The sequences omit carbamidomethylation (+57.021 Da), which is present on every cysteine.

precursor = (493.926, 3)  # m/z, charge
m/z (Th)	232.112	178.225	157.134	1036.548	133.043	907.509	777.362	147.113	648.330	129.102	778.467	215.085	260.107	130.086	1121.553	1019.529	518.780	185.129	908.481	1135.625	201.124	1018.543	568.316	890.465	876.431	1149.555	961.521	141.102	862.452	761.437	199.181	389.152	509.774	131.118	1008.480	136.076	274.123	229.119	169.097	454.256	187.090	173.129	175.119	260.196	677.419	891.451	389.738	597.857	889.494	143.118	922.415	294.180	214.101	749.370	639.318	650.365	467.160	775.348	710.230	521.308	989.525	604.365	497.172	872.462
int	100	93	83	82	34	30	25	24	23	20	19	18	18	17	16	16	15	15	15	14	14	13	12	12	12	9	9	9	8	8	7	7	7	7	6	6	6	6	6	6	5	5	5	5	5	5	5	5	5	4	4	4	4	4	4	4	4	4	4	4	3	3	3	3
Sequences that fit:
- ALCVEETRFNIK | firm, 99%
PTMs: only the fixed ones; Theoretical neutral mass: 1478.7551 Da; Intensity explained: 66%; Order taken from the database: A1-L2, F9-N10
Fragment assignments: y1 +K 147.113; y2 +I 260.196; y4 +FN 521.308; y5 +R 677.419; y6 +T 778.467; y6²⁺ 389.738; y7 +E 907.509; y7²⁺ 454.256; y8 +E 1036.548; y8²⁺ 518.780; y9 +V 1135.625; y9²⁺ 568.316; y10²⁺ +C 648.330; b2 +AL 185.129; y1-H2O 129.102; y1-NH3 130.086; y6-NH3 761.437; y7-H2O 889.494; y7-NH3 890.465; y8-H2O 1018.543; y8-NH3 1019.529; y8-H2O²⁺ 509.774; y10-H2O²⁺ 639.318; a2 157.134; internal-VE-CO 201.124; internal-VE 229.119; internal-CV-CO 232.112; internal-CV 260.107; internal-LC 274.123; internal-CVE 389.152; immonium C(cam) 133.043

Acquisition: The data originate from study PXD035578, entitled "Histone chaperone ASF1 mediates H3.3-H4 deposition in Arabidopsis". Species of origin: Arabidopsis thaliana. Recorded for this sample: strain: Col-0; method: IP-MS, 140 min gradient, Orbitrap. Enzymatic digestion was performed using trypsin. Ions fragmented via HCD.